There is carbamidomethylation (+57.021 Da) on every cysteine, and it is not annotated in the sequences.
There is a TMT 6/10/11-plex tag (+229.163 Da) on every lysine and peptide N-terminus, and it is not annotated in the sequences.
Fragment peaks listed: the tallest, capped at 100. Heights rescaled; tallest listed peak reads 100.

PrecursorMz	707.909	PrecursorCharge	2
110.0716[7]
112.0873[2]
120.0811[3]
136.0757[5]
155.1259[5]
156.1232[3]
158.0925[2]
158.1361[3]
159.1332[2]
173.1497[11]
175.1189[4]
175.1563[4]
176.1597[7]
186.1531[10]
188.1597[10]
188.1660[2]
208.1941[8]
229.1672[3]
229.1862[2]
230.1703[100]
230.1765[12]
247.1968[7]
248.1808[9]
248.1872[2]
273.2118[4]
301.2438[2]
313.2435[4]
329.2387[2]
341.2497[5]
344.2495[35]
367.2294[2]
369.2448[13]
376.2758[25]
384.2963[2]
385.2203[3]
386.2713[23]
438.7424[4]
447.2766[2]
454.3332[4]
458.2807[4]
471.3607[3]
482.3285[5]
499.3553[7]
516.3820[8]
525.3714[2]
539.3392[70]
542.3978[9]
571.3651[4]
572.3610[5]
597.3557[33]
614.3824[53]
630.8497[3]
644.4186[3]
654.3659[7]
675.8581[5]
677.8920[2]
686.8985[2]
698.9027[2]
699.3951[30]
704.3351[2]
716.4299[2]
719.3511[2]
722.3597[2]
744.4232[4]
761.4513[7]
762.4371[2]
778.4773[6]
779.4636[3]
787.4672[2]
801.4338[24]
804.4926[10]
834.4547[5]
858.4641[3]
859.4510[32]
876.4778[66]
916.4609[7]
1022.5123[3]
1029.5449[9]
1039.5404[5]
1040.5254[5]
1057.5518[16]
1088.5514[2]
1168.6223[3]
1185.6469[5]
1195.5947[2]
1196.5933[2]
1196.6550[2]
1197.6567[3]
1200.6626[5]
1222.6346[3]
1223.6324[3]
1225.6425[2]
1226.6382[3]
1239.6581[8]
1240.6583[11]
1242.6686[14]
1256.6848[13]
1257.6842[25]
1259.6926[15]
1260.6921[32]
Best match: RLDFDYK (99%)
Chemical formula: C60[13C]8H105N13[15N]2O17 | Monoisotopic mass: 1413.8022 Da | Bond coverage: 6 of 6
Marked peaks:
cleaved tag: 230.1703
y2: 539.3392
b5: 876.4778
b3: 614.3824
b3-NH3: 597.3557
b5-NH3: 859.4510
prec-NH3²⁺: 699.3951
y1: 376.2758
y4: 801.4338
b1: 386.2713
y6: 1029.5449
y3: 654.3659
y5: 916.4609
b2: 499.3553
b4: 761.4513
b2-NH3: 482.3285
imm(Y): 136.0757
b6: 1039.5404
b4-NH3: 744.4232
b5²⁺: 438.7424
a2: 471.3607
imm(F): 120.0811
b5-H2O: 858.4641
b6-NH3: 1022.5123
imm(R-NH3): 112.0873
prec-H2O²⁺: 698.9027

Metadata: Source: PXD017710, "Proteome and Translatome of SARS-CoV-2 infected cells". Sample from Homo sapiens. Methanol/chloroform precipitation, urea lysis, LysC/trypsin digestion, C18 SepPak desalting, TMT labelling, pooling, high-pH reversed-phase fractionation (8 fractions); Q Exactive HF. Sample details: run type: fraction series; material: cells; fraction: 5. Digestion of the proteins employed trypsin. Instrument: Q Exactive HF; fragmentation: HCD.